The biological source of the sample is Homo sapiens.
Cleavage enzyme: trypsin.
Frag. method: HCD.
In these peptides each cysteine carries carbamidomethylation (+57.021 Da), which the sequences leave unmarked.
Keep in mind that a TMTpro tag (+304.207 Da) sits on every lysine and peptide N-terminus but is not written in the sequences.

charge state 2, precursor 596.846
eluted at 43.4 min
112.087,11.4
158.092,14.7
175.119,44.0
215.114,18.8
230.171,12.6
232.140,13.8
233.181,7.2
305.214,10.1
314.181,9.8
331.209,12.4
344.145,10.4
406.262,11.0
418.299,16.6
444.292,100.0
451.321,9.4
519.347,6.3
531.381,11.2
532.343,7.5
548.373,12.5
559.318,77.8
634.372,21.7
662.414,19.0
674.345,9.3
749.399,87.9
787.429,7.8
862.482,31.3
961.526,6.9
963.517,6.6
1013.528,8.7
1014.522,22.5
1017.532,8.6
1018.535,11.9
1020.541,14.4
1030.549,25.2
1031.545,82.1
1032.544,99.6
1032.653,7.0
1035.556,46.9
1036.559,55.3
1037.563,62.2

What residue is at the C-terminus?
R, arginine.

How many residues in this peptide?
It contains 8 residues.

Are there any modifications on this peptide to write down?
Negative.

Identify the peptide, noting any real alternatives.
TLDDIVGR (confidence 99%)

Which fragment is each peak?
m/z 175.119: y1
m/z 232.140: y2
m/z 331.209: y3
m/z 444.292: y4
m/z 559.318: y5
m/z 674.345: y6
m/z 787.429: y7
m/z 406.262: b1
m/z 519.347: b2
m/z 634.372: b3
m/z 749.399: b4
m/z 862.482: b5
m/z 158.092: y1-17
m/z 215.114: y2-17
m/z 314.181: y3-17
m/z 344.145: int. LDD
m/z 112.087: immonium R-17
m/z 305.214: whole tag